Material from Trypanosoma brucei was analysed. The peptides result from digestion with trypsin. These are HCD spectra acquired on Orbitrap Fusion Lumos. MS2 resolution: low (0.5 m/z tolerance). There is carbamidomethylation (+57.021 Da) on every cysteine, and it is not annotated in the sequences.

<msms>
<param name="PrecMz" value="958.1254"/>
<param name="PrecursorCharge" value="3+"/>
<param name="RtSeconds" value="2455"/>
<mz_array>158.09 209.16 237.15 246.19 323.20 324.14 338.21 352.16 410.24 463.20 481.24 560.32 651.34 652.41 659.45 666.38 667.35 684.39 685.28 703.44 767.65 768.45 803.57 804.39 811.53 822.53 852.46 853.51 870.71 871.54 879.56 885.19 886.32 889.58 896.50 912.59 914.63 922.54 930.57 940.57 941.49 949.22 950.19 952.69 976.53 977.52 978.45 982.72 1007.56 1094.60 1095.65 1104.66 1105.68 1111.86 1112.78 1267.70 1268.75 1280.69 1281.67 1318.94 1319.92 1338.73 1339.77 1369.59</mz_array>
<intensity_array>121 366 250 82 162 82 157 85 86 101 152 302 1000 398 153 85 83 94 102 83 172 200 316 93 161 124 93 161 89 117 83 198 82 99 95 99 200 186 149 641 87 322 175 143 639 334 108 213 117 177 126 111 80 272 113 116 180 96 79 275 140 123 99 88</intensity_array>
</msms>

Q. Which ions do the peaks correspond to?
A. 651.34 -> y5; 976.53 -> y8; 652.41 -> y5 13C; 209.16 -> a2; 977.52 -> y8 13C; 949.22 -> b16++; 803.57 -> b14++; 1318.94 -> y22++; 1111.86 -> b19++; 237.15 -> b2; 885.19 -> b15++; 853.51 -> y14++; 338.21 -> y2; 481.24 -> b4; 1338.73 -> y11; 158.09 -> y1-NH3; 1267.70 -> y10; 1104.66 -> y9; 463.20 -> b4-H2O; 912.59 -> y23+++; 1339.77 -> y11 13C; 852.46 -> b7; 352.16 -> b3; 879.56 -> y7 or y22+++; 703.44 -> b12++; 1105.68 -> y9 13C

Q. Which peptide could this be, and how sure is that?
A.
#1 HVDESHFLTTTHEAYKPIDPSEYR 99%

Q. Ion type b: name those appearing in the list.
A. b2, b3, b4, b7, b12, b14, b15, b16 and b19.

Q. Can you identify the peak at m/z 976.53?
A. The annotation at m/z 976.53 is y8, which stands for the last 8 residues (PIDPSEYR), charge 1+.